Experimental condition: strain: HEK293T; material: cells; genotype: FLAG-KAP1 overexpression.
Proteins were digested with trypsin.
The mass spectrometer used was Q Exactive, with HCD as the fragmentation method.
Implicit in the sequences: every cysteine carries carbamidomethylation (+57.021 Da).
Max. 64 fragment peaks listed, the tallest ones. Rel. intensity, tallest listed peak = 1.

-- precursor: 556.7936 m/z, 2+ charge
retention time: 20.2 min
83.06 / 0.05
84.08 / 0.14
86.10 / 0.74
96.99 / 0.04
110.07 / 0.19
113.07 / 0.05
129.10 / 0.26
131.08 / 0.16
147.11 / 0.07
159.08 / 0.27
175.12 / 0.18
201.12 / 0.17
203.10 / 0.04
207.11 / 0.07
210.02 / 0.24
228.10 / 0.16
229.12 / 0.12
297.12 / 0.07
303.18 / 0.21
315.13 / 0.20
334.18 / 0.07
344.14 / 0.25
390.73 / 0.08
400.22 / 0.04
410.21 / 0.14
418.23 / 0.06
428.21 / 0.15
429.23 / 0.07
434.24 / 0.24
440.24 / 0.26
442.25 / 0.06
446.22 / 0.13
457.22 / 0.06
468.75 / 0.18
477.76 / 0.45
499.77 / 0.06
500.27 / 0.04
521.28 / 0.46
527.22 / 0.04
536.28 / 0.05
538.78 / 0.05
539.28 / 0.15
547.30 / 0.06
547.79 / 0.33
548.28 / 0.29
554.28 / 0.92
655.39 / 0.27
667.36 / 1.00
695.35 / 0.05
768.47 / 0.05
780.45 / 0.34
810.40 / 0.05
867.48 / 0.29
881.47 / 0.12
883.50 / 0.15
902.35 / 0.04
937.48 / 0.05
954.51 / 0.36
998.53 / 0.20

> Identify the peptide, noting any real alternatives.
#1 ASSSLINHQR	almost certain

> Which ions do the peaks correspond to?
175.12 = y1, 303.18 = y2, 440.24 = y3, 554.28 = y4, 667.36 = y5, 334.18 = y5 2+, 780.45 = y6, 390.73 = y6 2+, 867.48 = y7, 434.24 = y7 2+, 954.51 = y8, 477.76 = y8 2+, 521.28 = y9 2+, 159.08 = b2, 446.22 = b5, 810.40 = b8, 937.48 = y8-NH3, 468.75 = y8-H2O 2+, 228.10 = b3-H2O, 315.13 = b4-H2O, 428.21 = b5-H2O, 131.08 = a2, 418.23 = a5, 547.79 = p-H2O 2+, 548.28 = p-NH3 2+, 201.12 = SL internal, 86.10 = imm L/I, 110.07 = imm H